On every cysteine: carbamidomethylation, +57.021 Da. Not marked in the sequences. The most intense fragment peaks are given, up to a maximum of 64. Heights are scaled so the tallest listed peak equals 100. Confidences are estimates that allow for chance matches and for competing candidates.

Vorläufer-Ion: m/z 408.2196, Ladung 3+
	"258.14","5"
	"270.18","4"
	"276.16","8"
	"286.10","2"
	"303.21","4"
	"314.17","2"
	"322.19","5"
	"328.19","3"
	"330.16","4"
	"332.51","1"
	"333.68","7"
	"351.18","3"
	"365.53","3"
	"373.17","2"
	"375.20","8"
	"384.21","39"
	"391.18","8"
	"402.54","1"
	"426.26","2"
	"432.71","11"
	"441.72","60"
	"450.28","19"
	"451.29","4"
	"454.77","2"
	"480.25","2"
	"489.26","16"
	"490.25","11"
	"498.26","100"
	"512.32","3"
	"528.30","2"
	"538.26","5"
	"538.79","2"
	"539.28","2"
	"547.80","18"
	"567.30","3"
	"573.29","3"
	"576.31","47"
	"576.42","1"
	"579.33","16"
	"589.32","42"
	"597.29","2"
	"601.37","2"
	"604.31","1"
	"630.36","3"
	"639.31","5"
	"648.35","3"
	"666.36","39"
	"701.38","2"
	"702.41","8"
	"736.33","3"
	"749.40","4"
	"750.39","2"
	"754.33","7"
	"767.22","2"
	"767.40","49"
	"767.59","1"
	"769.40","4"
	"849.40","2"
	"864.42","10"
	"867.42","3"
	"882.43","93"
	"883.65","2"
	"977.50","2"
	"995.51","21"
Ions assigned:
- 303.21: y2+ +RK
- 450.28: y3+ +F
- 579.33: y4+ +E
- 666.36: y5+ +S
- 333.68: y5++
- 767.40: y6+ +T
- 384.21: y6++
- 882.43: y7+ +D
- 441.72: y7++
- 995.51: y8+ +I
- 498.26: y8++
- 332.51: y8+++
- 547.80: y9++ +V
- 365.53: y9+++
- 576.31: y10++ +G
- 648.35: y5-H2O+
- 749.40: y6-H2O+
- 375.20: y6-H2O++
- 864.42: y7-H2O+
- 432.71: y7-H2O++
- 977.50: y8-H2O+
- 489.26: y8-H2O++
- 538.79: y9-H2O++
- 567.30: y10-H2O++
- 539.28: b6-H2O+
- 402.54: precursor-NH3+++
- 270.18: int(GVI)
- 328.19: int(VID)
- 330.16: int(IDT)
Suggested sequence: AGVIDTSEFRK (almost certain)
Modified residues: none | Chemical formula: C53H87N15O18 | Monoisotopic mass: 1221.6354 Da | Mass error: +1.3 ppm | Explained intensity: 79% | Residues whose order the peaks leave open: R10-K11

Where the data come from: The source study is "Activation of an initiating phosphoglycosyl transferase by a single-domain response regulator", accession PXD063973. Biological source: Myxococcus xanthus DK 1622. Sample conditions: strain: DK1622 background; material: cells. Proteins were subjected to digestion with trypsin. The mass spectrometer used was Orbitrap Exploris 480, with HCD as the fragmentation method.